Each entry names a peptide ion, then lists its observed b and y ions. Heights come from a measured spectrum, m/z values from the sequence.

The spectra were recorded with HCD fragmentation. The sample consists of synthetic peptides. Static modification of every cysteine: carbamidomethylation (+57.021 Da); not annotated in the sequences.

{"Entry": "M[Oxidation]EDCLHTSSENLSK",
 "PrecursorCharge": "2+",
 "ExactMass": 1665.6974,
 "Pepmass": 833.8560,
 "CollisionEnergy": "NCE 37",
 "peak_list": [[147.113, 432, "y1"], [234.145, 999, "y2"], [277.085, 302, "b2"], [347.229, 213, "y3"], [392.112, 304, "b3"], [461.272, 241, "y4"], [501.746, 89, "y9^2+"], [552.143, 203, "b4"], [590.314, 51, "y5"], [603.724, 34, "b10^2+"], [660.745, 67, "b11^2+"], [665.227, 47, "b5"], [677.346, 122, "y6"], [695.817, 88, "y12^2+"], [717.287, 27, "b12^2+"], [760.338, 26, "y13^2+"], [764.378, 311, "y7"], [802.286, 160, "b6"], [865.426, 451, "y8"], [903.333, 89, "b7"], [990.366, 31, "b8"], [1002.485, 420, "y9"], [1077.398, 27, "b9"], [1115.569, 75, "y10"], [1206.440, 95, "b10"], [1275.600, 26, "y11"], [1320.483, 147, "b11"], [1390.627, 48, "y12"], [1433.567, 26, "b12"]]}

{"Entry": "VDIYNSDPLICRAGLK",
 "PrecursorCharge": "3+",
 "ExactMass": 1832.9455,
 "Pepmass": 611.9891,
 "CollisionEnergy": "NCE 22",
 "peak_list": [[147.113, 12, "y1"], [215.103, 217, "b2"], [328.187, 153, "b3"], [491.250, 46, "b4"], [514.308, 135, "y9^2+"], [571.821, 34, "y10^2+"], [615.337, 142, "y11^2+"], [672.359, 469, "y12^2+"], [753.890, 999, "y13^2+"], [810.432, 512, "y14^2+"], [867.946, 299, "y15^2+"], [1027.608, 37, "y9"]]}

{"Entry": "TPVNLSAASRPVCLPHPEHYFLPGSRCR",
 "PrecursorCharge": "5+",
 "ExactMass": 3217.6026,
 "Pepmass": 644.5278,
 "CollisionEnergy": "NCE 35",
 "peak_list": [[175.119, 177, "y1"], [199.108, 393, "b2"], [246.129, 31, "y3^2+"], [298.176, 133, "b3"], [335.150, 30, "y2"], [366.682, 128, "y6^2+"], [412.219, 104, "b4"], [423.224, 33, "y7^2+"], [431.549, 173, "y10^3+"], [491.251, 22, "y3"], [496.758, 96, "y8^2+"], [506.914, 337, "y12^3+"], [578.283, 249, "y4"], [578.290, 249, "y9^2+"], [584.951, 75, "y14^3+"], [635.304, 116, "y5"], [646.819, 393, "y10^2+"], [677.351, 78, "b13^2+"], [683.372, 56, "b7"], [711.341, 142, "y11^2+"], [732.357, 209, "y6"], [741.363, 88, "y18^3+"], [759.867, 999, "y12^2+"], [822.407, 61, "y20^3+"], [828.397, 96, "y13^2+"], [846.086, 107, "y21^3+"], [869.766, 140, "y22^3+"], [876.923, 206, "y14^2+"], [898.776, 389, "y23^3+"], [933.465, 38, "y15^2+"], [936.471, 128, "y24^3+"], [974.485, 91, "y25^3+"]]}

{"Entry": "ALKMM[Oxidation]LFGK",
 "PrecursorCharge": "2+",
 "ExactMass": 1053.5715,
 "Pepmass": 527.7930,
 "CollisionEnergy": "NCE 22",
 "peak_list": [[147.113, 58, "y1"], [185.128, 152, "b2"], [204.134, 167, "y2"], [313.223, 42, "b3"], [351.203, 73, "y3"], [435.732, 999, "y7^2+"], [444.264, 58, "b4"], [464.287, 47, "y4"], [492.274, 197, "y8^2+"], [591.299, 34, "b5"], [611.322, 89, "y5"], [704.383, 47, "b6"], [742.363, 410, "y6"], [851.452, 105, "b7"], [870.458, 299, "y7"], [908.473, 39, "b8"]]}

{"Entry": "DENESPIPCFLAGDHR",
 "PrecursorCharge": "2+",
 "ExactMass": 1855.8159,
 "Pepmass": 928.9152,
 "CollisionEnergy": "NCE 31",
 "peak_list": [[175.119, 272, "y1"], [245.077, 95, "b2"], [312.178, 431, "y2"], [359.120, 104, "b3"], [488.162, 95, "b4"], [536.753, 103, "y9^2+"], [575.194, 77, "b5"], [815.416, 121, "y7"], [1072.499, 999, "y9"], [1282.636, 470, "y11"], [1369.668, 121, "y12"]]}

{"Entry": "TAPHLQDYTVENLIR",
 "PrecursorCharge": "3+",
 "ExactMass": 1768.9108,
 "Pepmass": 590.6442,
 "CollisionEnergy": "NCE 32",
 "peak_list": [[173.092, 172, "b2"], [175.119, 157, "y1"], [288.203, 112, "y2"], [372.224, 21, "y6^2+"], [382.190, 41, "b7^2+"], [401.287, 82, "y3"], [407.204, 48, "b4"], [463.722, 28, "b8^2+"], [514.246, 47, "b9^2+"], [515.330, 436, "y4"], [520.288, 59, "b5"], [644.373, 999, "y5"], [648.346, 65, "b6"], [743.441, 565, "y6"], [750.894, 67, "y12^2+"], [763.373, 235, "b7"], [799.420, 174, "y13^2+"], [844.489, 394, "y7"], [926.437, 145, "b8"], [1007.552, 45, "y8"], [1027.484, 131, "b9"], [1122.579, 60, "y9"], [1126.553, 30, "b10"], [1250.638, 47, "y10"], [1363.722, 76, "y11"]]}

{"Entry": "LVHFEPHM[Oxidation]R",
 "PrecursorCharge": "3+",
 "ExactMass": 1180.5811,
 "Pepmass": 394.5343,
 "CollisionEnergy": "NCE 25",
 "peak_list": [[175.119, 41, "y1"], [213.160, 123, "b2"], [230.110, 36, "y3^2+"], [278.637, 750, "y4^2+"], [313.668, 9, "b5^2+"], [322.154, 94, "y2"], [350.219, 152, "b3"], [416.692, 118, "y6^2+"], [430.724, 10, "b7^2+"], [459.213, 83, "y3"], [485.222, 999, "y7^2+"], [497.287, 37, "b4"], [534.756, 88, "y8^2+"], [556.266, 236, "y4"], [626.330, 134, "b5"], [685.309, 140, "y5"], [832.377, 155, "y6"]]}

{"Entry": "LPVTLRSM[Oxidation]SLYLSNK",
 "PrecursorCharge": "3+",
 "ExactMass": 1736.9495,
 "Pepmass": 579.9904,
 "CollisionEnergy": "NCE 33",
 "peak_list": [[147.113, 152, "y1"], [211.144, 145, "b2"], [261.156, 177, "y2"], [348.188, 265, "y3"], [411.260, 11, "b4"], [412.729, 13, "y7^2+"], [461.272, 129, "y4"], [501.276, 78, "b9^2+"], [607.814, 45, "y10^2+"], [624.335, 116, "y5"], [664.356, 102, "y11^2+"], [714.879, 999, "y12^2+"], [764.414, 619, "y13^2+"], [812.940, 326, "y14^2+"], [824.451, 17, "y7"], [1001.545, 71, "b9"], [1058.519, 14, "y9"], [1277.692, 45, "b11"]]}

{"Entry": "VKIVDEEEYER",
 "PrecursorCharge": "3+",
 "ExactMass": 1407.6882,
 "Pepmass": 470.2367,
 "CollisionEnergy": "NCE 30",
 "peak_list": [[175.119, 375, "y1"], [228.171, 173, "b2"], [234.116, 67, "y3^2+"], [278.179, 30, "b5^2+"], [304.162, 337, "y2"], [341.255, 173, "b3"], [342.700, 22, "b6^2+"], [407.221, 6, "b7^2+"], [440.323, 106, "b4"], [467.225, 999, "y3"], [555.350, 141, "b5"], [596.267, 866, "y4"], [655.317, 69, "y10^2+"], [684.393, 111, "b6"], [725.310, 308, "y5"], [813.435, 86, "b7"], [854.353, 68, "y6"], [942.478, 31, "b8"], [969.380, 87, "y7"], [1068.448, 62, "y8"], [1181.532, 5, "y9"]]}